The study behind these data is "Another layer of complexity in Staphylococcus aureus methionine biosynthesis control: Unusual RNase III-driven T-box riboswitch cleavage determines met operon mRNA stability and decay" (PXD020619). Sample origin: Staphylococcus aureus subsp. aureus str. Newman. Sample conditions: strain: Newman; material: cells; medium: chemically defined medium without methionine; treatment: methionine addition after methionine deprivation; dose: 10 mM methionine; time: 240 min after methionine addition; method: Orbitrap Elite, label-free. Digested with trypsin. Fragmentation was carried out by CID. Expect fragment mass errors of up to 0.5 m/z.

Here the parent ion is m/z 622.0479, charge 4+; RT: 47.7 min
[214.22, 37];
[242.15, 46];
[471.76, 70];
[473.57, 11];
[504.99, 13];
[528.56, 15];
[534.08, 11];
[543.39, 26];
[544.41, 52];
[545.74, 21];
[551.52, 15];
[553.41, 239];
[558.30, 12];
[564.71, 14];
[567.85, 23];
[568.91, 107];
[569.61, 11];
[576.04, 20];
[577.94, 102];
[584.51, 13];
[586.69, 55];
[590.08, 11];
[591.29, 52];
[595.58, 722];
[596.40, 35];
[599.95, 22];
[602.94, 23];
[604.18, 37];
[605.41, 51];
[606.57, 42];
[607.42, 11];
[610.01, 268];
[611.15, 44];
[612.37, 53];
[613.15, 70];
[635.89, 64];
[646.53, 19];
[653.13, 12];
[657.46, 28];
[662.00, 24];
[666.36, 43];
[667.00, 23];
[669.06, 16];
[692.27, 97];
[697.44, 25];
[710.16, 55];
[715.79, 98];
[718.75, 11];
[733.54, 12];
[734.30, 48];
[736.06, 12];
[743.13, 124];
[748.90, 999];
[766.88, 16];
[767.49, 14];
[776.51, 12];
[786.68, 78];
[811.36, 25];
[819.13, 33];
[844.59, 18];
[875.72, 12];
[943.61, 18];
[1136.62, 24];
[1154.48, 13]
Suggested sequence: [Carbamidomethyl]-AIVAHC[Carbamidomethyl]EDNSLIYGGAMHEGKR, favoured or AIVAH[Carbamidomethyl]C[Carbamidomethyl]EDNSLIYGGAMHEGKR, outside chance
The fragments leave the site open.
Neutral mass: 2484.162 Da
Assigned peaks, assuming the first: 214.22 a2; 242.15 b2; 471.76 y9^2+; 553.41 y10^2+; 568.91 b10-18^2+; 577.94 b10^2+; 610.01 y11^2+; 692.27 y18^3+ or b6-17; 715.79 y19^3+; 743.13 y20-17^3+ or y20-18^3+; 748.90 y20^3+; 811.36 y7-17; 1136.62 b10-18